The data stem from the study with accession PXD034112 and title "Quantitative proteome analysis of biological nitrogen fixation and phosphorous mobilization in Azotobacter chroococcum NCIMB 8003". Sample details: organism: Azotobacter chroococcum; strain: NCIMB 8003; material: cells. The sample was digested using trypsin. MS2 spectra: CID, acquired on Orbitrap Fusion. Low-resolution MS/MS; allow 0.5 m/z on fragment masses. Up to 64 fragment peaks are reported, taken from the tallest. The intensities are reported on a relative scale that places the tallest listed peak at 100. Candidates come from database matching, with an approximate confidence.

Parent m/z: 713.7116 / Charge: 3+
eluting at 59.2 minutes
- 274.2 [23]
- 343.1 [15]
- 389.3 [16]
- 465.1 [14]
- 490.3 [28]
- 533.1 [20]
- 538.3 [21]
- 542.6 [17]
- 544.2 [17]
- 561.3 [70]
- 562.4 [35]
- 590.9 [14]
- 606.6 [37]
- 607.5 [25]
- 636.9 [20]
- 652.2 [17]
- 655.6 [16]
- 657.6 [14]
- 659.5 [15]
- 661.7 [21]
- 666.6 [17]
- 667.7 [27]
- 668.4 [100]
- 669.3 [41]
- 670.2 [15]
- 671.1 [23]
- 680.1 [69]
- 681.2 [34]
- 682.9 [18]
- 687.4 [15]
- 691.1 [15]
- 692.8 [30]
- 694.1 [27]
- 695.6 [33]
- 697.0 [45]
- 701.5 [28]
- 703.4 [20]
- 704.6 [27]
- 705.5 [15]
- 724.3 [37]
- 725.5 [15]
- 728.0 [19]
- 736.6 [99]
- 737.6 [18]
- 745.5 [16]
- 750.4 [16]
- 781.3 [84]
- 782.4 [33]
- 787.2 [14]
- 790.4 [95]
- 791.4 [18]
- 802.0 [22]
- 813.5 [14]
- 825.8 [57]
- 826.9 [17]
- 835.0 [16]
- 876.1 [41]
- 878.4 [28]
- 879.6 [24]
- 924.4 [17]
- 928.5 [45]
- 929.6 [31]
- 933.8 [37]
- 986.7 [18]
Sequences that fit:
#1 VIRAEVPLGEM[+15.9949]FGYATDVR (confidence 99%)
Modifications: oxidation on M11
Formula: C95H151N25O29S
Calculated mass: 2138.0830 Da
Error: +14.0 ppm
Backbone bonds with an ion: 9 of 18
Precursor neutral mass: 2138.113 Da
Residues the ladder does not order: V1-V6, P7-E10, V18-R19
Matched peaks: 668.4 is b6 | 736.6 is y13++ | 790.4 is b14++ | 781.3 is y7 | 561.3 is y5 | 680.1 is b12++ | 825.8 is b15++ | 928.5 is y8 | 669.3 is b6 isotope | 876.1 is b16++ | 606.6 is b11++ | 933.8 is b17++ | 724.3 is y6 | 782.4 is y7 isotope | 929.6 is y8 isotope | 490.3 is y4 | 274.2 is y2 | 671.1 is b12-H2O++ | 538.3 is y9++ | 533.1 is b10++ | 389.3 is y3 | 725.5 is y6 isotope